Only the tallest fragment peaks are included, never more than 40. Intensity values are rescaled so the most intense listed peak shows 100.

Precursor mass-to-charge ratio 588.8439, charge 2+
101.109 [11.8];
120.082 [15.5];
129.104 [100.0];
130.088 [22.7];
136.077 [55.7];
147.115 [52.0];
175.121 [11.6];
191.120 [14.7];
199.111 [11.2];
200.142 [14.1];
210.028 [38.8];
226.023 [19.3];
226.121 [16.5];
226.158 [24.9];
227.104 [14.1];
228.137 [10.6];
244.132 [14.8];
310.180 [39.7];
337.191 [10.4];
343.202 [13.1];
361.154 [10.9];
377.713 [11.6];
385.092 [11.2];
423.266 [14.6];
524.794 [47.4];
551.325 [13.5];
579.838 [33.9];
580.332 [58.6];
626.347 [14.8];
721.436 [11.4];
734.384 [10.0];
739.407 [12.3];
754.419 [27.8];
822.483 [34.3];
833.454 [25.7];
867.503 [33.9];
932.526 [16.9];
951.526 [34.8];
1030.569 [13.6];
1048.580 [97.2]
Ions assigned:
147.115 → y1
310.180 → y2
423.266 → y3
551.325 → y4
721.436 → y6
822.483 → y7
951.526 → y8
1048.580 → y9
524.794 → y9(2+)
226.158 → b2
754.419 → b7
377.713 → b7(2+)
867.503 → b8
1030.569 → b9
129.104 → y1-18
130.088 → y1-17
337.191 → b3-18
101.109 → a1
579.838 → precursor-18(2+)
580.332 → precursor-17(2+)
199.111 → internal-PE-28
200.142 → internal-VQ-28
227.104 → internal-PE
228.137 → internal-VQ
136.077 → Imm-Y
Best candidate: KPETAVQLYK (firm, 99%)
Molecular formula: C54H89N13O16 | Monoisotopic mass: 1175.6550 Da | Matched intensity: 76% | Bond coverage: 8 of 9 | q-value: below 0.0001 | Neutral mass: 1175.673 Da | Order taken from the database: A5-V6

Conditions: Digest: trypsin. Recorded with HCD fragmentation (instrument: Q Exactive HF-X).